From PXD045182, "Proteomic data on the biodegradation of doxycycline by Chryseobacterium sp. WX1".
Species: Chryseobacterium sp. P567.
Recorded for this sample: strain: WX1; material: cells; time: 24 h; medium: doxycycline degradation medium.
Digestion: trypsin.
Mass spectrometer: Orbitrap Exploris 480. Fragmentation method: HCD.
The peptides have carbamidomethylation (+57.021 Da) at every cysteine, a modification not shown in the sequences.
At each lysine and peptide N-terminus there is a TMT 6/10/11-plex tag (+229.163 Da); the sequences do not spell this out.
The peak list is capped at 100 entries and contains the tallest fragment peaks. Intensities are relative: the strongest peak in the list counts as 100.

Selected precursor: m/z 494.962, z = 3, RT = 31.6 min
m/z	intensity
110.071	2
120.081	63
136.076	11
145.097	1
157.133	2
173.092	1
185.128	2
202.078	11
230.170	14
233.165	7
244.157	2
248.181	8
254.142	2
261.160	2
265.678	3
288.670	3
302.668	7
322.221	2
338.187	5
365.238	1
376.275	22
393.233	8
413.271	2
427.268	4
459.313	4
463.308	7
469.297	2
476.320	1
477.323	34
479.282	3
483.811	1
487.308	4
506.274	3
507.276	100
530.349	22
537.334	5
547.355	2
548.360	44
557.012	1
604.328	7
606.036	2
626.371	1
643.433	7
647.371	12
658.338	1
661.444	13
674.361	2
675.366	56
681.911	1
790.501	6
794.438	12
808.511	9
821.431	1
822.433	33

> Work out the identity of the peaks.
376.28 y1
477.32 y2
548.36 y3
661.44 y4
808.51 y5
393.23 b1
507.28 b2
604.33 b3
675.37 b4
822.43 b5
459.31 y2-H2O
530.35 y3-H2O
265.68 y3-H2O(2+)
643.43 y4-H2O
322.22 y4-H2O(2+)
790.50 y5-H2O
658.34 b4-NH3
365.24 a1
479.28 a2
647.37 a4
794.44 a5
145.10 internal AT-CO
157.13 internal IA-CO
173.09 internal AT
185.13 internal IA
233.17 internal FI-CO
261.16 internal FI
120.08 imm(F)
136.08 imm(Y)
230.17 whole tag

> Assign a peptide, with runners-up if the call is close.
1. YNPAFIATK - 0.99

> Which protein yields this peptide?
Gfo/Idh/MocA family oxidoreductase (EG352_06145, A0A1Z3W1Z0, Chryseobacterium indologenes), residues 122 to 130; it is shared, with other genes numbering 5.

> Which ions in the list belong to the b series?
b1, b2, b3, b4 and b5.

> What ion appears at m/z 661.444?
That peak, m/z 661.444, is y4: the last 4 residues (IATK), charge 1+.